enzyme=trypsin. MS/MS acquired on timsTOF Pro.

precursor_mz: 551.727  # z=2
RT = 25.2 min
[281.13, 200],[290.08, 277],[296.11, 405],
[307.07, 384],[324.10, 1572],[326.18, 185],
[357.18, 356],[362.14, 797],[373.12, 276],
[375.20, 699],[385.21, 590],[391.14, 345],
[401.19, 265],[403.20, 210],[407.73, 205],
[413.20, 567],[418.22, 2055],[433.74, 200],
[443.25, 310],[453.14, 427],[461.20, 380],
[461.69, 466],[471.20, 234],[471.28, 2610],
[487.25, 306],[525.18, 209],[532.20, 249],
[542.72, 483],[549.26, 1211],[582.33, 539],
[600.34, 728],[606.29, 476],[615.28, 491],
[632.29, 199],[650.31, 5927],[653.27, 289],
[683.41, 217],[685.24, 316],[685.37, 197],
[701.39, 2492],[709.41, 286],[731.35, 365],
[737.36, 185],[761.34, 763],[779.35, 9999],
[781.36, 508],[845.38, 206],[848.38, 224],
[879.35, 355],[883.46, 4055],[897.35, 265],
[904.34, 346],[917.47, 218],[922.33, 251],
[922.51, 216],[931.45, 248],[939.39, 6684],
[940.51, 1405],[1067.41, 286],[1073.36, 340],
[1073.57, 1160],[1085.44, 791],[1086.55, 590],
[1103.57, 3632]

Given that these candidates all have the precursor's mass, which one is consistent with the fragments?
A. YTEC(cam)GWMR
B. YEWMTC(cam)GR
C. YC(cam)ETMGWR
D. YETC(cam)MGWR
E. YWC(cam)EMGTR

Best fit: C
Count the b and y ions that match: 2 for A, 1 for B, 8 for C, 4 for D and 1 for E.

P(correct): 99%
Labelled peaks: 296.11 a2; 324.10 b2; 401.19 y3-NH3; 418.22 y3; 453.14 b3; 542.72 prec-H2O 2+; 549.26 y4; 632.29 y5-H2O; 650.31 y5; 685.24 b5; 761.34 y6-H2O; 779.35 y6; 939.39 y7